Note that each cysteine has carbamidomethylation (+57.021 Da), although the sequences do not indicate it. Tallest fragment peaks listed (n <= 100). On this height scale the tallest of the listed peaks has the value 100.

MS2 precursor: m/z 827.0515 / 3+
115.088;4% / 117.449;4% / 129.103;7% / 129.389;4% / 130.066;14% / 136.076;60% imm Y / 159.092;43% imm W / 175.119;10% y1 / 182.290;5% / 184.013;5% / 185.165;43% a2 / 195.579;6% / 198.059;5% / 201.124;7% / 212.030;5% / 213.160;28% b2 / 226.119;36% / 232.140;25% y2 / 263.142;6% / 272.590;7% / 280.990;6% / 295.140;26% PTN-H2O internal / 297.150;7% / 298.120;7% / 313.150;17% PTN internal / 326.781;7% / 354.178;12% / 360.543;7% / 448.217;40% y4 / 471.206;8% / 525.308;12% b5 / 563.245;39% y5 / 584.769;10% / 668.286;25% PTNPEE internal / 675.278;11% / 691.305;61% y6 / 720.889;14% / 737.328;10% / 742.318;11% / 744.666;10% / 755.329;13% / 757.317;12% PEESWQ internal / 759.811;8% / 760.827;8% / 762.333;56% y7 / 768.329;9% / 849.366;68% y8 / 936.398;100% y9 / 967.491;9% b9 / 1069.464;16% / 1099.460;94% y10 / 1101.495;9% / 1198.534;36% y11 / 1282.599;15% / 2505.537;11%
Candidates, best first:
1) VLPTNPEESWQVYSSAQDSEGR (0.99)
Elemental formula: C106H159N29O40
Calculated mass: 2478.1299 Da
Precursor mass error: +1.1 ppm
Explained intensity: 71%
Bond coverage: 13 of 21
Measured neutral mass: 2478.133 Da
Residues the ladder does not order: V1-L2, P3-N5, P6-S9, W10-Q11, S19-E20

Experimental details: In terms of species, the sample is from Homo sapiens. Fragmentation technique: HCD.